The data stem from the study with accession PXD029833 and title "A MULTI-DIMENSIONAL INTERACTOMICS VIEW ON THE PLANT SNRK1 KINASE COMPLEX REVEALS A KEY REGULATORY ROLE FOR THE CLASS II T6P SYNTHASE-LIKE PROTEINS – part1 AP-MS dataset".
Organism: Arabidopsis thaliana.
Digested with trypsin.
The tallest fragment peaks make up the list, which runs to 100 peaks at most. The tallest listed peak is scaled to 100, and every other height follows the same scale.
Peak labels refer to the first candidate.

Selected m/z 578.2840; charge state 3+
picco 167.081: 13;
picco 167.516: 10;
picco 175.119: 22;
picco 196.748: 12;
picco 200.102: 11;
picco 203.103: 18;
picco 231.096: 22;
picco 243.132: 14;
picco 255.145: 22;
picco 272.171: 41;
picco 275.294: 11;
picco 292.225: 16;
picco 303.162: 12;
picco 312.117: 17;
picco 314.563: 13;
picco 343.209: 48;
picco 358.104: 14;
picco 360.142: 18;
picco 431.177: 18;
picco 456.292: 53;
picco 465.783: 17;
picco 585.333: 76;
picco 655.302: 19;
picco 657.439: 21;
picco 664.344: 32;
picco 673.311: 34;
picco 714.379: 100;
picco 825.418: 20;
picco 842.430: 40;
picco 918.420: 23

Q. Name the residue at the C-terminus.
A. R, arginine.

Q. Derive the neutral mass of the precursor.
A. 1731.830 Da, where the mass equals 3 times (m/z − 1.00728).

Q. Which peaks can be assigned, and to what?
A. 714.379 [y6] | 585.333 [y5] | 456.292 [y4] | 343.209 [y3] | 272.171 [y2] | 842.430 [y7] | 673.311 [b6] | 231.096 [b2] | 175.119 [y1] | 255.145 [y2-NH3] | 825.418 [y7-NH3] | 655.302 [b6-H2O] | 203.103 [a2] | 360.142 [b3] | 431.177 [b4] | 243.132 [int LE] | 200.102 [int AQ]

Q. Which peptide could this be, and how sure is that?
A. TEEALEFAQEELAPR
Assignment confidence: 99%

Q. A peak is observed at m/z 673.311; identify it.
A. The ion b6 gives the peak at m/z 673.311; it corresponds to the first 6 residues (TEEALE), charge 1+.

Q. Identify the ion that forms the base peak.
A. That peak, m/z 714.379, is y6: the last 6 residues (EELAPR), charge 1+.

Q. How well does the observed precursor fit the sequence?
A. The deviation from the calculated m/z of 578.2845 is -0.8 ppm.

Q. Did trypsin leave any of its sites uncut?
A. Zero.